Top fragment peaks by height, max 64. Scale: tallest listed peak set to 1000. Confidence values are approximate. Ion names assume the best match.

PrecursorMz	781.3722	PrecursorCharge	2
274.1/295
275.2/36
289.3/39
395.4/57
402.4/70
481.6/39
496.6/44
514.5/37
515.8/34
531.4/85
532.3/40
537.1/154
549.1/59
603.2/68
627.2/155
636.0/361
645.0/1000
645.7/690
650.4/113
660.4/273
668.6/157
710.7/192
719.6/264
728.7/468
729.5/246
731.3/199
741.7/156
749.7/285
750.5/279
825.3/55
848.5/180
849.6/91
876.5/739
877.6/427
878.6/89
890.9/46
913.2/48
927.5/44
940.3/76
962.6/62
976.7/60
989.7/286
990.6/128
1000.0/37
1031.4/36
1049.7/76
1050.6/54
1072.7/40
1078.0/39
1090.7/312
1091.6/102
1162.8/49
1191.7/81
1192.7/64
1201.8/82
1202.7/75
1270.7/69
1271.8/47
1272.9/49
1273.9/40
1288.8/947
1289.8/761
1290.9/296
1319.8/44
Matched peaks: b2 = 274.1; y2 = 289.3; y3 = 402.4; y4-NH3 = 514.5; y4 = 531.4; y4 isotope = 532.3; y9-H2O 2+ = 537.1; y11-H2O 2+ = 636.0; y11 2+ = 645.0; y5 = 660.4; b6-H2O = 668.6; y7 = 876.5; y7 isotope = 877.6; y8 = 989.7; y8 isotope = 990.6; b9 = 1031.4; y9-H2O = 1072.7; y9 = 1090.7; y9 isotope = 1091.6; y10 = 1191.7; y10 isotope = 1192.7; y11-H2O = 1270.7; y11 = 1288.8; y11 isotope = 1289.8
Likeliest peptide: TD[+57.0215]PTTLTDEEINR
Conf.: 0.65
Competing matches: [+57.0215]-TDPTTLTDEEINR (prob. 0.25)
Same sequence; the site is what is uncertain.
Protein match: C-1-tetrahydrofolate synthase, cytoplasmic (MTHFD1, P11586)

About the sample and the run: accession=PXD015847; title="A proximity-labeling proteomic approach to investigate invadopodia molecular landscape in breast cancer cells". The specimen is from Homo sapiens. BioID proximity biotinylation was used to map the in-cell neighbours of the invadopodia protein Tks5 in MDA-MB-231 breast cancer cells seeded on gelatin. Biotinylated proteins captured from cells expressing full-length Tks5-BirA*, PX-domain-deleted Tks5-BirA* (short form, not localized to invadopodia) or BirA* alone were compared by label-free quantification, with biological duplicates each injected three times. Digestion enzyme: trypsin. The measurements were made on LTQ Orbitrap Velos. Fragment tolerance: 0.5 m/z.